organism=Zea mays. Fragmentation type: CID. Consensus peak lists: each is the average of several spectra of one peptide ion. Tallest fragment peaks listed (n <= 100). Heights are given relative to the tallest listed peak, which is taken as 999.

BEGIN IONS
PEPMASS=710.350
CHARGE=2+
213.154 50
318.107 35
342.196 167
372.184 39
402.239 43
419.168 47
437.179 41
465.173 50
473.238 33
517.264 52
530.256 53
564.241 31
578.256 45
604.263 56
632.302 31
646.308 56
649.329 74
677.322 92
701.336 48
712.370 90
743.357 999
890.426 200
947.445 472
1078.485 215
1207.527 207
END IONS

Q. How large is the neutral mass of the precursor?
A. The neutral mass is 1418.685 Da, from (m/z − 1.00728) × 2.

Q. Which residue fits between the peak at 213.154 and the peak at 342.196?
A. For a gap of 129.042, the match is glutamate (E), with residue mass 129.043.

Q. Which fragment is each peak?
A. b2 = 213.154; EMG internal = 318.107; b3 = 342.196; y6^2+ = 372.184; y3 = 402.239; EMGF internal = 465.173; b4 = 473.238; y4 = 517.264; b5 = 530.256; y10^2+ = 604.263; y5 = 646.308; a6 = 649.329; b6 = 677.322; parent-18^2+ = 701.336; y6 = 743.357; y7 = 890.426; y8 = 947.445; y9 = 1078.485; y10 = 1207.527

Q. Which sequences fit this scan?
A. LVEMGFPEDQVR
Confidence: 0.99

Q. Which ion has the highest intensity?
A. The ion y6 gives the peak at m/z 743.357; it corresponds to the last 6 residues (PEDQVR), charge 1+.